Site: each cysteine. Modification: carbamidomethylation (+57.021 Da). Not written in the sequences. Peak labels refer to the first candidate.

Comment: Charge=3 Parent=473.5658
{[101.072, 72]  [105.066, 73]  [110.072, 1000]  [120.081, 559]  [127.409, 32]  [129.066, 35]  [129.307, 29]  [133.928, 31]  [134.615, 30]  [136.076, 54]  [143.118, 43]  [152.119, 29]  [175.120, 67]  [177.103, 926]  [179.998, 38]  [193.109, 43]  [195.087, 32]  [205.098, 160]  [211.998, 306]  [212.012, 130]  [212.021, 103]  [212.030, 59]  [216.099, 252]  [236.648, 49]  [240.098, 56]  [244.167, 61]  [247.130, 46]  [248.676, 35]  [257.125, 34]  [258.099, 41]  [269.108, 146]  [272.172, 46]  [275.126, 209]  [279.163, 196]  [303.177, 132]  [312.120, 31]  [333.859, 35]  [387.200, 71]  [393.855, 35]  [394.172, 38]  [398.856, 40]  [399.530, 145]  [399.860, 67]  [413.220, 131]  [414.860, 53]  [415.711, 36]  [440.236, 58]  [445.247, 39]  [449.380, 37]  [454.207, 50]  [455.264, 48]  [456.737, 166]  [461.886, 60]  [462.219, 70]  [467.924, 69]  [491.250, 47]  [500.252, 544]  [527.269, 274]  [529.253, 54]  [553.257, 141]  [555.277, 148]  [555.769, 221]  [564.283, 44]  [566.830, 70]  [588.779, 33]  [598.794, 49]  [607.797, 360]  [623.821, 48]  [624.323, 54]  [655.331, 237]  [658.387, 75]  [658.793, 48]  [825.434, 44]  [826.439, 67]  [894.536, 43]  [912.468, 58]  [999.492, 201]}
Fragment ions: 175.120 [y1]; 303.177 [y2]; 440.236 [y3]; 527.269 [y4]; 655.331 [y5]; 825.434 [y7]; 413.220 [y7++]; 912.468 [y8]; 456.737 [y8++]; 999.492 [y9]; 500.252 [y9++]; 564.283 [y10++]; 607.797 [y11++]; 205.098 [b2]; 491.250 [y9-H2O++]; 555.277 [y10-H2O++]; 555.769 [y10-NH3++]; 598.794 [y11-H2O++]; 177.103 [a2]; 216.099 [internal SQ]; 101.072 [immonium Q]; 110.072 [immonium H]; 120.081 [immonium F]
Top candidate: GFSQSSGLQSHQR, near certain
PTMs: none
Chemical formula: C58H91N21O21
Monoisotopic mass: 1417.6698 Da
Precursor error: +4.0 ppm
Bond coverage: 10 of 12
Protein match: Zinc finger protein 227 (ZNF227, Q86WZ6)
Location: 640-652

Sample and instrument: Sample organism: Homo sapiens. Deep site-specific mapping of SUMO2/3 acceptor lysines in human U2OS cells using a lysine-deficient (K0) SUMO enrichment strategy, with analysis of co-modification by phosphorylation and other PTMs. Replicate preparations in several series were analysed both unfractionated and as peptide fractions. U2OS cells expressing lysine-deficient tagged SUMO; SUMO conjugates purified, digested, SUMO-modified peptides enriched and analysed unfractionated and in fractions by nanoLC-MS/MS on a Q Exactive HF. Recorded for this sample: strain: U2OS; material: cells; method: Q Exactive HF; fraction: F4. Proteolytic enzyme: trypsin. These are HCD spectra.